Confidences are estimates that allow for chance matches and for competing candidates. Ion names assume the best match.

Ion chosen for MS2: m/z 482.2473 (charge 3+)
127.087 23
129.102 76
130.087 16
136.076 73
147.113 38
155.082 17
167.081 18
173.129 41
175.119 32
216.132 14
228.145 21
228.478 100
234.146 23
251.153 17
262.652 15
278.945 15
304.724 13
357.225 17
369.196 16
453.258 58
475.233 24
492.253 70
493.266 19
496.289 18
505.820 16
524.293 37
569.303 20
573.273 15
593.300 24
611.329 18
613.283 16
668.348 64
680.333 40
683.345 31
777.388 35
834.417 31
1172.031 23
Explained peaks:
  175.119 y1+
  492.253 y4+
  593.300 y5+
  680.333 y6+
  777.388 y7+
  834.417 y8+
  228.145 b2+
  453.258 b4+
  524.293 b5+
  262.652 b5++
  611.329 b6+
  668.348 b7+
  475.233 y4-NH3+
  127.087 int(GP-CO)
  155.082 int(GP)
  136.076 immonium Y
Leading candidate: RAPQASGPSTPGYR [0.99]
Modified residues: none; Elemental formula: C61H97N21O20; Monoisotopic mass: 1443.7219 Da; Precursor mass error: -1.2 ppm; Explained intensity: 51%; Bond coverage: 9 of 13; Organism: Homo sapiens; Observed mass: 1443.720 Da; Residues the ladder does not order: R1-A2, P3-Q4, P11-Y13
Another precursor seems to contribute: SIRPDNM[Oxidation]SEYSK [z=3] - y1+ 147.113, y2+ 234.146, b3+ 357.225, b5+ 569.303, y5+ 613.283, b6+ 683.345

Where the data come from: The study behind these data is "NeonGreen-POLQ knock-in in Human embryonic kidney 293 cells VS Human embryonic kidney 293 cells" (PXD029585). Organism(s): Homo sapiens. Sample conditions: strain: HEK-293T; material: nuclear extract; extract: mNeonGreen-Trap immunoprecipitation. The digestion used trypsin. Spectra from Orbitrap Exploris 480, fragmentation method HCD.